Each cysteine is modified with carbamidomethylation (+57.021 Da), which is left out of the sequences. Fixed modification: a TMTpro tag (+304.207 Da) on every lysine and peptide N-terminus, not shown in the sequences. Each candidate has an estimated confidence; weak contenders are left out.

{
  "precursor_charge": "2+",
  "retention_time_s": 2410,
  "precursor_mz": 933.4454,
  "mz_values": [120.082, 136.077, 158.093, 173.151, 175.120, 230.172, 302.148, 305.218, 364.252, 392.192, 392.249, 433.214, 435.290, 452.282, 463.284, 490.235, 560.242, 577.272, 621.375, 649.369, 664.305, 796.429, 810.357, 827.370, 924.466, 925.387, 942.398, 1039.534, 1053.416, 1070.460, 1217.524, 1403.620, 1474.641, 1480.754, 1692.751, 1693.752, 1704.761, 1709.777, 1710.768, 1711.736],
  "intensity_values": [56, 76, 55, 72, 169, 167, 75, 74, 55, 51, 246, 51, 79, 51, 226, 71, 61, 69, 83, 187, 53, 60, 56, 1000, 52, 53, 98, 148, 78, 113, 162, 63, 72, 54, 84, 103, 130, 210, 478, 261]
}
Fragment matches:
827.37,y9
392.25,b1
463.28,b2
649.37,b3
175.12,y1
1217.52,y12
1039.53,b6
1070.46,y11
942.40,y10
621.38,a3
435.29,a2
1053.42,y11-NH3
136.08,Imm-Y
302.15,y3-NH3
305.22,intact tag
1474.64,y14
490.24,y6
577.27,y7
1403.62,y13
560.24,y7-NH3
796.43,b4
120.08,Imm-F
364.25,a1
158.09,y1-NH3
664.31,y8
433.21,y5
Proposed peptide: SAWFQDYSSGGGGSR 0.99
Chemical formula: C75[13C]7H117N21[15N]2O27
Theoretical neutral mass: 1864.8665 Da
Precursor error: +5.2 ppm
Cleavages seen: 11 of 14
Observed mass: 1864.876 Da
Order not fixed by the main ion series: G11-S14

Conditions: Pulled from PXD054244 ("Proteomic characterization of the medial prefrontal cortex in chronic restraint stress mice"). Organism: Mus musculus. Recorded for this sample: material: medial prefrontal cortex. enzyme=trypsin. Instrument used: Orbitrap Fusion Lumos.